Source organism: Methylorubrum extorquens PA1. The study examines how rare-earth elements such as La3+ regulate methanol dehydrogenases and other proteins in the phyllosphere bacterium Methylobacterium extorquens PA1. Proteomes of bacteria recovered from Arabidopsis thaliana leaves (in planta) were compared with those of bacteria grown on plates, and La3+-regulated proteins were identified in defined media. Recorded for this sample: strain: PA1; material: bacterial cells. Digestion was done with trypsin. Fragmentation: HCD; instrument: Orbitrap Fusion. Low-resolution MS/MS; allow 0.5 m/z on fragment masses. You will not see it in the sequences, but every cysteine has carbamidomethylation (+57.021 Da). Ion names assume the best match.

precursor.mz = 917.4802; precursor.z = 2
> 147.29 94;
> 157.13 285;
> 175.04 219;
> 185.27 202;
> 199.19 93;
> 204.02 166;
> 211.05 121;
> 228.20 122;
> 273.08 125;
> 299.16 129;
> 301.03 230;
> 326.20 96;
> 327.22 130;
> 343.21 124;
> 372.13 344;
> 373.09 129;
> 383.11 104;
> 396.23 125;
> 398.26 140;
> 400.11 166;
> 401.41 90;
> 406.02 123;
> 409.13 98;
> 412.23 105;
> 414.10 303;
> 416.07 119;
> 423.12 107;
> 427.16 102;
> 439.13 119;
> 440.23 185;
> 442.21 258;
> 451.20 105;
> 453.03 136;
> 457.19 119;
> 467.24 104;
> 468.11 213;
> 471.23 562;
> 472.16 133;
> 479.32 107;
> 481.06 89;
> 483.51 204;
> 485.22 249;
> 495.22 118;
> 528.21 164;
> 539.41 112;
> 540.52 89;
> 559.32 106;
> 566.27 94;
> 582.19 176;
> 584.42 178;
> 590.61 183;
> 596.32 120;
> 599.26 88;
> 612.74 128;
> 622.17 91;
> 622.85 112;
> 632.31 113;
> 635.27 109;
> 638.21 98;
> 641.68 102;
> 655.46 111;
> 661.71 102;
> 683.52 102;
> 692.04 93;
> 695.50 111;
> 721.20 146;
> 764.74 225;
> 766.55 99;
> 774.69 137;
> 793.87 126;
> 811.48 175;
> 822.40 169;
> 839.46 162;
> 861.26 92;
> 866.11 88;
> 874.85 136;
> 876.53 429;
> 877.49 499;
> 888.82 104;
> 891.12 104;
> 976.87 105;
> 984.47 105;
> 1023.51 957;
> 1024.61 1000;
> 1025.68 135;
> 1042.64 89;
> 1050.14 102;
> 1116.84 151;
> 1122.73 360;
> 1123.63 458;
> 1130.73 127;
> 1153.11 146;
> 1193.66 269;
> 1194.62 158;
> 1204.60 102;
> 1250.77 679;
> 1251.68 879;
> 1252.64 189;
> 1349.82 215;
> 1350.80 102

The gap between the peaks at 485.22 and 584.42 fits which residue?
The gap equals 99.20 and corresponds to valine (V), which has a residue mass of 99.07.

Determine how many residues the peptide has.
It has 17 residues.

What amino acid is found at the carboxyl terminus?
R, arginine.

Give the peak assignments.
175.04 y1, 876.53 y7, 1023.51 y8, 1122.73 y9, 1193.66 y10, 1250.77 y11, 1349.82 y12, 185.27 b2, 299.16 b3, 414.10 b4, 485.22 b5, 584.42 b6, 811.48 b9, 396.23 b4-H2O, 467.24 b5-H2O, 468.11 b5-NH3, 566.27 b6-H2O, 457.19 a5, 157.13 a2 or y1-H2O, 1194.62 y10 isotope, 1350.80 y12 isotope

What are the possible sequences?
AINDAVGAVFPESQIFR 99%

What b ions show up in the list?
b2, b3, b4, b5, b6 and b9.

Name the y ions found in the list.
y1, y7, y8, y9, y10, y11 and y12.